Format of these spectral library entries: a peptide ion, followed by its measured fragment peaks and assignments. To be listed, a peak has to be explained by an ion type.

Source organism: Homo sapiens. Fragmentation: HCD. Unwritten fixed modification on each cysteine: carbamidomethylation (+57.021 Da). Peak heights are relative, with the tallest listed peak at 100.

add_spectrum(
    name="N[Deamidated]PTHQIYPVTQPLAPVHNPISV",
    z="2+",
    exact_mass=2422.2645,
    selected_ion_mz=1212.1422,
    MZ=[183.149, 211.144, 212.102, 226.118, 239.113, 252.109, 266.123, 325.186, 334.188, 367.173, 415.255, 423.197, 433.182, 448.228, 451.192, 464.226, 480.256, 529.298, 542.272, 561.238, 577.308, 579.251, 658.363, 664.344, 666.354, 674.324, 675.306, 692.334, 740.370, 827.407, 837.391, 838.380, 844.469, 845.455, 855.396, 862.474, 933.510, 947.992, 1005.021, 1051.514, 1055.576, 1110.082, 1126.622, 1134.541, 1143.653, 1152.559, 1154.621, 1203.129, 1203.638, 1254.675, 1262.612, 1280.631, 1372.740, 1490.759, 1544.769, 1551.865, 1561.803, 1568.876, 1714.904, 1731.935, 1757.926, 1845.021, 1894.983, 1956.062, 1973.088, 2009.033],
    intensity=[7, 8, 3, 3, 4, 15, 12, 8, 7, 4, 15, 10, 11, 22, 30, 16, 9, 11, 10, 3, 22, 71, 3, 12, 26, 7, 3, 93, 24, 12, 8, 8, 3, 4, 94, 68, 18, 4, 14, 17, 3, 8, 3, 3, 45, 3, 35, 3, 14, 8, 8, 26, 13, 9, 4, 4, 33, 100, 3, 55, 9, 21, 8, 11, 7, 7],
    ion=["internal-PL-CO", "internal-PL", "internal-NP", "internal-QP", "internal-TH", "internal-HN", "internal-HQ", "internal-NPI", "internal-PVH", "internal-THQ", "y4", "a4", "b4-H2O", "internal-PVHN", "b4", "internal-PTHQ", "internal-THQI", "y5", "internal-HQIY", "b5-H2O", "internal-PTHQI", "b5", "internal-PVHNPI", "a6", "y6", "b6-H2O", "b6-NH3", "b6", "internal-PTHQIY", "a7", "b7-H2O", "b7-NH3", "y8-H2O", "y8-NH3", "b7", "y8", "y9", "b17^2", "b18^2", "b9", "y19^2", "b20^2", "y11-NH3", "b10-H2O", "y11", "b10", "y21^2", "precursor-H2O^2", "precursor-NH3^2", "y12-NH3", "b11-H2O", "b11", "y13", "b13", "b14-NH3", "y15-NH3", "b14", "y15", "y16-NH3", "y16", "b16", "y17", "b17", "y18-NH3", "y18", "b18"]
)
Estimated confidence: 99%

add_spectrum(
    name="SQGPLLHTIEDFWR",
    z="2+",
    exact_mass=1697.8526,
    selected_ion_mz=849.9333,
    MZ=[110.072, 159.092, 175.119, 199.072, 211.144, 216.099, 268.166, 273.119, 344.171, 361.197, 381.251, 455.260, 465.245, 466.229, 483.256, 508.268, 552.267, 578.333, 579.308, 596.343, 623.292, 705.405, 713.878, 733.396, 733.885, 742.388, 752.334, 754.360, 797.417, 797.905, 806.421, 834.454, 840.929, 865.421, 947.544, 966.467, 1076.575, 1085.504, 1086.512, 1103.527, 1173.599, 1191.601, 1216.611, 1338.667, 1426.758, 1483.771, 1524.738, 1525.753],
    intensity=[2, 2, 13, 2, 2, 9, 6, 7, 2, 7, 2, 5, 7, 2, 7, 46, 3, 15, 8, 18, 14, 6, 36, 34, 9, 84, 12, 7, 2, 2, 2, 10, 63, 21, 8, 42, 8, 2, 3, 100, 2, 25, 22, 6, 3, 13, 2, 3],
    ion=["imm H", "imm W", "y1", "b2-NH3", "internal-PL", "b2", "internal-GPL", "b3", "y2-NH3", "y2", "internal-GPLL", "a5", "b5-H2O", "b5-NH3", "b5", "y3", "y8^2", "b6-H2O", "b6-NH3", "b6", "y4", "a7", "y11^2", "b7", "y12-NH3^2", "y12^2", "y5", "b13-NH3^2", "y13-H2O^2", "y13-NH3^2", "y13^2", "b8", "precursor-H2O^2", "y6", "b9", "y7", "b10", "y8-H2O", "y8-NH3", "y8", "b11-H2O", "b11", "y9", "b12", "y11", "y12", "b13", "b13 iso1"]
)
Estimated confidence: 99%